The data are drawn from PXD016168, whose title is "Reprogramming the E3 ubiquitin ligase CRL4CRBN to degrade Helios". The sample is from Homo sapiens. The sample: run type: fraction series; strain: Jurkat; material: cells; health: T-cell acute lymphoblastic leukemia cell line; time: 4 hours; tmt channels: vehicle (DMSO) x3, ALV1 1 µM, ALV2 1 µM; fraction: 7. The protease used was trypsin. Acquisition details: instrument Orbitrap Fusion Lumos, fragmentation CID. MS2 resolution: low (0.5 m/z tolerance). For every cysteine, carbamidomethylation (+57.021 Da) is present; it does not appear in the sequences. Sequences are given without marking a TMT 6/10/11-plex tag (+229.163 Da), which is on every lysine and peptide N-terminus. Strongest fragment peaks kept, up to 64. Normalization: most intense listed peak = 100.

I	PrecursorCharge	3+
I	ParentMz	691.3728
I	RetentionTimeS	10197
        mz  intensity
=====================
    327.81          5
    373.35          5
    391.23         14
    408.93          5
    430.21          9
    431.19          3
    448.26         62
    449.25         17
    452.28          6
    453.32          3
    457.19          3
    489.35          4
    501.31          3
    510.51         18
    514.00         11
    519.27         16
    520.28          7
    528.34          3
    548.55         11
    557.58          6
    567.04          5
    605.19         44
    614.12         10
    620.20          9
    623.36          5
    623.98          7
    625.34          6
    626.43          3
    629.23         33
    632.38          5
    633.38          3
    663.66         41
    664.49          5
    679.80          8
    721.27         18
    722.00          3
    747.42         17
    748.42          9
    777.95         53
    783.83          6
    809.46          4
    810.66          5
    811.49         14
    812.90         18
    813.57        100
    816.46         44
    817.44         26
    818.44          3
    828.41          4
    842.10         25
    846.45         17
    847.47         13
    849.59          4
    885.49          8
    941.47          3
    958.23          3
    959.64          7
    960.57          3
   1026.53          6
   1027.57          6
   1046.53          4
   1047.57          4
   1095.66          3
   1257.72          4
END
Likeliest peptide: GLQCGAPLSLVDLAGSER
How sure: very strong
Competing matches: none close
Calculated mass: 2071.0935 Da; Precursor mass error: +1.5 ppm; Intensity explained: 55%; Bond coverage: 10 of 17; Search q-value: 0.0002; Protein match: Kinesin-like protein KIFC1 (KIFC1, Q9BW19); Residues: 554-571; Protein's organism: Homo sapiens; Precursor neutral mass: 2071.097 Da
Interpreted peaks:
mz,ion
391.23,y3
430.21,y4-H2O
448.26,y4
449.25,y4 13C
501.31,y5-H2O
514.00,b8^2
519.27,y5
520.28,y5 13C
528.34,b3
548.55,b9-H2O^2
605.19,b10-H2O^2
614.12,b10^2
629.23,y12^2
632.38,y6
663.66,b11^2
721.27,b12^2
747.42,y7
748.42,y7 13C
812.90,b14^2
816.46,b6
817.44,b6 13C
846.45,y8
959.64,y9
960.57,y9 13C
1026.53,b8
1046.53,y10
1095.66,b9-H2O